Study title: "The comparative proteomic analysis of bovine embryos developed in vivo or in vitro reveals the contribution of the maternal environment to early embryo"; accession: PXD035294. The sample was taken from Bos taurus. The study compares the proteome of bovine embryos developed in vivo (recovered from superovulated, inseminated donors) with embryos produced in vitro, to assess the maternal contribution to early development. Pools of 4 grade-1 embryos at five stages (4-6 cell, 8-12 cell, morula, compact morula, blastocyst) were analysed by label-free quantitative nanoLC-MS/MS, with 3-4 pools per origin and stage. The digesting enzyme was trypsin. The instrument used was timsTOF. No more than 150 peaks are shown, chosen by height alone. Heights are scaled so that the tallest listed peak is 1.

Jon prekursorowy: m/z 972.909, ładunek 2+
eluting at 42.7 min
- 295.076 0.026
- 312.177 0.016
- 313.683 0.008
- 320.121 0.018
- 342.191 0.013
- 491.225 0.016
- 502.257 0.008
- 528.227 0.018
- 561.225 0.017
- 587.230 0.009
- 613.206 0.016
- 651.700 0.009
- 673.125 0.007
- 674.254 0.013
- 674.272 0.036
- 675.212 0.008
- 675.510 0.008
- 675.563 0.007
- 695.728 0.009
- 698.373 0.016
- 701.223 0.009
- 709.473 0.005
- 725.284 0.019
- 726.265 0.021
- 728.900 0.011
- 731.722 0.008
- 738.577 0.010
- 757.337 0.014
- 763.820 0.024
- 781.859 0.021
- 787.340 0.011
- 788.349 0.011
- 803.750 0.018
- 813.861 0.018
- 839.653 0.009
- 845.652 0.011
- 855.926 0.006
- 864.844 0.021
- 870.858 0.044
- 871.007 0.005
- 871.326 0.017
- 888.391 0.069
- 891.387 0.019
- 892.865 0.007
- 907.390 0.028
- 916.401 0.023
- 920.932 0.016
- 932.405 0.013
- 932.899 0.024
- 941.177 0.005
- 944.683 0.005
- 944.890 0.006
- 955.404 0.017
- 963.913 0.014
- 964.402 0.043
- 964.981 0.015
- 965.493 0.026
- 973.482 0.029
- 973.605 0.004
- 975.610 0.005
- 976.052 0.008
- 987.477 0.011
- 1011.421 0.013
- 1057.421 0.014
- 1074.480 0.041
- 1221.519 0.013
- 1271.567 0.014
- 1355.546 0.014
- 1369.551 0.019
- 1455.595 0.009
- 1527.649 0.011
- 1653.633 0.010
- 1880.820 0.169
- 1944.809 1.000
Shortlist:
* GFDVASM(ox)M(ox)SVTLSC(cam)DHR, 0.99
Modified residues: oxidation on M7, oxidation on M8 and carbamidomethylation on C14; Theoretical neutral mass: 1943.8176 Da; Explained intensity: 61%; Taxon: Bos taurus; Observed mass: 1943.803 Da
Peak labels:
| m/z | ion |
|---|---|
| 312.177 | y2 |
| 320.121 | b3 |
| 587.230 | y4 |
| 674.272 | y5 |
| 763.820 | y13++ |
| 787.340 | y6 |
| 788.349 | y6 13C |
| 870.858 | y15++ |
| 871.326 | b8 |
| 888.391 | y7 |
| 963.913 | parent-H2O++ |
| 964.402 | parent-NH3++ |
| 987.477 | y8 |
| 1057.421 | b10 |
| 1074.480 | y9 |
| 1221.519 | y10 |
| 1271.567 | b12 |
| 1455.595 | y12 |
| 1944.809 | parent |